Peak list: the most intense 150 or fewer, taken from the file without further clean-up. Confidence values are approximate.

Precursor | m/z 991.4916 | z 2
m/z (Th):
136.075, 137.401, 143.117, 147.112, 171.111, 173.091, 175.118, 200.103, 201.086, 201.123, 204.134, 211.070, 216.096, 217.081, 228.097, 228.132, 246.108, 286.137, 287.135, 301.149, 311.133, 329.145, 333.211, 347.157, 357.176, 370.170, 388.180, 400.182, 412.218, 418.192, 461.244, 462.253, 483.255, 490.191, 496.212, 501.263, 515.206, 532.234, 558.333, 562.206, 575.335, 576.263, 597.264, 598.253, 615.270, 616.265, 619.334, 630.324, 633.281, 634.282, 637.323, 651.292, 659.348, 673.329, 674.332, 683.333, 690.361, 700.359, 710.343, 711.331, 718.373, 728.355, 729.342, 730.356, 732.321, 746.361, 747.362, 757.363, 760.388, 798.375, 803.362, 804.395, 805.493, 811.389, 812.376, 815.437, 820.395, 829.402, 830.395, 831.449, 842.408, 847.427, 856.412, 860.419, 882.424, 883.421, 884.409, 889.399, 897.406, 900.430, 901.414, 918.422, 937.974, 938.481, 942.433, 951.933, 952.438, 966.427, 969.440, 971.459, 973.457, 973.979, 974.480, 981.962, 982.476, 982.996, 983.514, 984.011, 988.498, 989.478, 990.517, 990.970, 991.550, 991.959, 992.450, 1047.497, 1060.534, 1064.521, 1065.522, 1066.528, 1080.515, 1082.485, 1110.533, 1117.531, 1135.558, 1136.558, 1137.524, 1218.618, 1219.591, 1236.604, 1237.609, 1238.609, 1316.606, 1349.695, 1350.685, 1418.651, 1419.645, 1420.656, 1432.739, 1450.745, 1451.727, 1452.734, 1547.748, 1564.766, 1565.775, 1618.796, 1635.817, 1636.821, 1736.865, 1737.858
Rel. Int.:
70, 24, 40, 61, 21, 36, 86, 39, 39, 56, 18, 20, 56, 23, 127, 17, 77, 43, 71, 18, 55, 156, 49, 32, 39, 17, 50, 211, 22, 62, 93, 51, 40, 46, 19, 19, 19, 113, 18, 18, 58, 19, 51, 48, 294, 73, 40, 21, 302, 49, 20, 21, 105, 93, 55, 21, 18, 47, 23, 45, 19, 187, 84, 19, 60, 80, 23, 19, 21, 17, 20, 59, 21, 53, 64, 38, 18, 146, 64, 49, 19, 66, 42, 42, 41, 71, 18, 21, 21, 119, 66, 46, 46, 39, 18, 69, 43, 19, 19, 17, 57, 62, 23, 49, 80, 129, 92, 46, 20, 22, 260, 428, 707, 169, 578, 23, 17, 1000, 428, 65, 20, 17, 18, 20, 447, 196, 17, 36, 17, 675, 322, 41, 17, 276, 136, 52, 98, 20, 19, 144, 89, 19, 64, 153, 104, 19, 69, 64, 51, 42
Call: (cam)-STTANTLTAPYNDLESVK (favoured, 65%)
Measured neutral mass: 1980.969 Da
Annotation:
147.112 → y1+
333.211 → y3+
462.253 → y4+
575.335 → y5+
690.361 → y6+
1064.521 → y9+
1135.558 → y10+
1236.604 → y11+
1349.695 → y12+
1450.745 → y13+
1564.766 → y14+
1635.817 → y15+
1736.865 → y16+
246.108 → b2+
347.157 → b3+
418.192 → b4+
532.234 → b5+
633.281 → b6+
746.361 → b7+
1047.497 → y9-NH3+
1432.739 → y13-H2O+
1547.748 → y14-NH3+
1618.796 → y15-NH3+
860.419 → y16-NH3++
228.097 → b2-H2O+
329.145 → b3-H2O+
400.182 → b4-H2O+
515.206 → b5-NH3+
615.270 → b6-H2O+
728.355 → b7-H2O+
729.342 → b7-NH3+
829.402 → b8-H2O+
900.430 → b9-H2O+
901.414 → b9-NH3+
718.373 → a7+
982.476 → p-H2O++
173.091 → int. TA
216.096 → int. NT
217.081 → int. ES
287.135 → int. TAN
388.180 → int. TTAN
490.191 → int. PYND
732.321 → int. PYNDLE
136.075 → Imm-Y
634.282 → b6+ 13C
747.362 → b7+ 13C
1065.522 → y9+ 13C
1066.528 → y9+ 13C2
1136.558 → y10+ 13C
1237.609 → y11+ 13C
1238.609 → y11+ 13C2
1565.775 → y14+ 13C
1636.821 → y15+ 13C
1737.858 → y16+ 13C

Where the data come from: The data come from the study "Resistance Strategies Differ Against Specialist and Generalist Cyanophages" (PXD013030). Experimental condition: organism: Synechococcus; treatment: cyanophage infection. Proteins were cut into peptides with trypsin. Setup: Q Exactive, HCD.